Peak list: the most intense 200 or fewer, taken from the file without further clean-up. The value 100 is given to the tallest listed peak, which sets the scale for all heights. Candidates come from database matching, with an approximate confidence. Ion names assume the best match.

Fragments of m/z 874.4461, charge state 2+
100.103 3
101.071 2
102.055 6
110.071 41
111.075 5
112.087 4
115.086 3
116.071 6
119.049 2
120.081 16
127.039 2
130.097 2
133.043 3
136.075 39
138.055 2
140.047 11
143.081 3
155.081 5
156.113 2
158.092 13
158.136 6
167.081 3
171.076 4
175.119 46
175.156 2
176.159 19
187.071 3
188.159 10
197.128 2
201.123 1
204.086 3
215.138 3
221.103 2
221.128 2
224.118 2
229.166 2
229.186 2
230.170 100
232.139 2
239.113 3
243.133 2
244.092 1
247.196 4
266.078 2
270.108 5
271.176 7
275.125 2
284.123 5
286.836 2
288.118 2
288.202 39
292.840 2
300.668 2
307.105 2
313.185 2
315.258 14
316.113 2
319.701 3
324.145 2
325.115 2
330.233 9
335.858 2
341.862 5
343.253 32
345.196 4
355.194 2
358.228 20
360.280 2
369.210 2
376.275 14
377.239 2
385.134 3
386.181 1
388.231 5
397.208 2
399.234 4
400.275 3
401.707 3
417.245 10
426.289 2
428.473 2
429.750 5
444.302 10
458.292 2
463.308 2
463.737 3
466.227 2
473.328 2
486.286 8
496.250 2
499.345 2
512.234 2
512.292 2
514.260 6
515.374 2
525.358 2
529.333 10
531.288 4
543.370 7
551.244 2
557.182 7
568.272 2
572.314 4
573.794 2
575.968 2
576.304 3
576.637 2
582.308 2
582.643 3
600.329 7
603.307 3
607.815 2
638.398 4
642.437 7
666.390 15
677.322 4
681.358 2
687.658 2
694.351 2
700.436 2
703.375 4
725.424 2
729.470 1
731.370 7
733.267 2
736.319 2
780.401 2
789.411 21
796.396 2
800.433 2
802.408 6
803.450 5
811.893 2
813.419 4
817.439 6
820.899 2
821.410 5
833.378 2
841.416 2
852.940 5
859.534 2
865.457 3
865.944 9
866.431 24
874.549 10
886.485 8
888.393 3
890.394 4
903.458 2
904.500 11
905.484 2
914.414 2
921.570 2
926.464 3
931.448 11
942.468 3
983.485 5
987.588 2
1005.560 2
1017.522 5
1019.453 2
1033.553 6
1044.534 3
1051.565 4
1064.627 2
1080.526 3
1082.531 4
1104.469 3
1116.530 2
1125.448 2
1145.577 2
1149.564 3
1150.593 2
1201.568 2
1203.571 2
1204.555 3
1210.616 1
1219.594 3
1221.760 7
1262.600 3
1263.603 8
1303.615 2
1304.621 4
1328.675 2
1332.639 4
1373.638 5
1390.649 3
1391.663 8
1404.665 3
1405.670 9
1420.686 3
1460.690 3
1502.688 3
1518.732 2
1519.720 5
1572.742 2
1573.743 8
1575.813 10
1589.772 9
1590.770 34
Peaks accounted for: 101.071 is Imm-Q | 102.055 is Imm-E | 112.087 is Imm-R-NH3 | 158.092 is y_1-NH3 | 175.119 is y_1 | 230.170 is intact tag | 270.108 is int(TGE-H2O) | 271.176 is y_2-NH3 | 288.118 is int(TGE) | 288.202 is y_2 | 316.113 is int(GEE) | 330.233 is a_1 | 358.228 is b_1 | 399.234 is y_3-H2O | 417.245 is y_3 | 458.292 is a_2 | 486.286 is b_2 | 600.329 is b_3 | 603.307 is y_5 | 703.375 is a_4 | 731.370 is b_4 | 802.408 is b_5 | 817.439 is y_7 | 903.458 is a_6 | 914.414 is b_6-NH3 | 931.448 is b_6 | 1017.522 is y_9 | 1044.534 is b_7 | 1145.577 is b_8 | 1262.600 is y_11 | 1373.638 is y_12-NH3 | 1390.649 is y_12 | 1460.690 is b_11
Top candidate: (+229.16)-QQNMAELTGEELR - 99%
Explained intensity: 31%

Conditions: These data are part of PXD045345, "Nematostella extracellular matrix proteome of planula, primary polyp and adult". The sample comes from Nematostella vectensis. Sample conditions: material: decellularized mesoglea (extracellular matrix). The proteins had been digested by trypsin. The mass spectrometer used for acquisition was Q Exactive.